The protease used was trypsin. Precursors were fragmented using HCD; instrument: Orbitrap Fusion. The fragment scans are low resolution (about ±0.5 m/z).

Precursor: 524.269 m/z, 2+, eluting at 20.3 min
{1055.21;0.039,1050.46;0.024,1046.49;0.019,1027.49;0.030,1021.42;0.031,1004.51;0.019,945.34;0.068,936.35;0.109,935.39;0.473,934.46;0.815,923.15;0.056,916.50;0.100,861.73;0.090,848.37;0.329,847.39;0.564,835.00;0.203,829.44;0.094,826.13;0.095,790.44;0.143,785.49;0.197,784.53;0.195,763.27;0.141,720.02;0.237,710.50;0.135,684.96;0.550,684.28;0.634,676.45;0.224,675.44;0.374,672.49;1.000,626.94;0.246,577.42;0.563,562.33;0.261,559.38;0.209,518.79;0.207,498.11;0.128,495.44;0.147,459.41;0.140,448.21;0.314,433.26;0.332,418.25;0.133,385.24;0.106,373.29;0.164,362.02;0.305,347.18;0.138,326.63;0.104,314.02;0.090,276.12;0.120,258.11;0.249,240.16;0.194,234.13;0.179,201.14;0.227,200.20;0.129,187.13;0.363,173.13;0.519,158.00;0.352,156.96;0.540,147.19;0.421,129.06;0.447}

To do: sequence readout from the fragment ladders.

Precursor at m/z 524.269 and 2+, hence neutral mass 1046.523 Da.

The y ladder begins at 19.018 (water plus a proton) and is read from the C-terminus:
y1 147.19: +128.17 = K/Q
y2 234.13: +86.94 = S
y? 362.02: +127.89 = a gap consistent with K/Q, or A + G
y? 433.26: +71.24 = A
y? 562.33: +129.07 = E
y? 675.44: +113.11 = L/I
y? 790.44: +115.00 = D
y? 847.39: +56.95 = G
y? 934.46: +87.07 = S
Gap between the last y ion and the whole peptide (MH+): 113.07 = L/I

b ions, from the N-terminus, starting at a proton (1.007):
b2 201.14: +200.13 = a gap consistent with A + E, or C + P, or L/I + S, or T + V
b3 258.11: +56.97 = G
b4 373.29: +115.18 = D

Result: LSGDLEA(127.89 Da)S(K/Q), incomplete where a mass is shown. L = Leu or Ile.

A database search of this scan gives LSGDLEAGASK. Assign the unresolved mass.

Gap 127.89 -> GA (128.059)
The whole peptide comes to 1046.524 Da, against 1046.523 measured.

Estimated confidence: 99%
Assignments:
y1: 147.19
y2: 234.13
y4: 362.02
y5: 433.26
y6: 562.33
y7: 675.44
y8: 790.44
y9: 847.39
y10: 934.46
b2: 201.14
b3: 258.11
b4: 373.29
y1-H2O: 129.06
y9-H2O: 829.44
y10-H2O: 916.50
b3-H2O: 240.16
a2: 173.13
y9 M+1: 848.37
y10 M+1: 935.39